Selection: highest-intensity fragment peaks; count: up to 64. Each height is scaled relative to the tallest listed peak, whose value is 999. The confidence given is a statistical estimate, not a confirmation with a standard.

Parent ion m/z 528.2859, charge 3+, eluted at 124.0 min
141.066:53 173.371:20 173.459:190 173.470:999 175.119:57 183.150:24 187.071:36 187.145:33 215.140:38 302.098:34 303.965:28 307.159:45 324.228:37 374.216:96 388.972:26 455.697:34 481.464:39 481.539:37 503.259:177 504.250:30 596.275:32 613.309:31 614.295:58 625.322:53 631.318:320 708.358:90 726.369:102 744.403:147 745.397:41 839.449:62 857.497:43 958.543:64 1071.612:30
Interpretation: ADDPLLTLLQEAQR [99%]
PTMs: none; Calculated monoisotopic mass: 1581.8362 Da; Precursor error: -0.2 ppm; Backbone bonds with an ion: 10 of 13; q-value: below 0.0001; Observed mass: 1581.836 Da
Fragment annotation: 631.318 = y5, 503.259 = y4, 744.403 = y6, 726.369 = b7, 374.216 = y3, 708.358 = b7-H2O, 958.543 = y8, 839.449 = b8, 614.295 = y5-NH3, 175.119 = y1, 625.322 = b6, 307.159 = y5-H2O++, 857.497 = y7, 215.140 = internal LT, 324.228 = internal PLL, 187.071 = b2, 302.098 = b3, 187.145 = internal LT-CO, 613.309 = y5-H2O, 1071.612 = y9

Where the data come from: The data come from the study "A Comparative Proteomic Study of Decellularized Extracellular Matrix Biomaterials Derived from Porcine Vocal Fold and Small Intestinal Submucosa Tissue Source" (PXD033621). Sampled organism(s): Sus scrofa. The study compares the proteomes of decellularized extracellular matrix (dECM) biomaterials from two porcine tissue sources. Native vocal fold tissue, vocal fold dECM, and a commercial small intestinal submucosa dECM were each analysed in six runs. Experimental condition: material: vocal fold; treatment: decellularized. Proteolysis: trypsin. What were the spectra measured on? Orbitrap Fusion.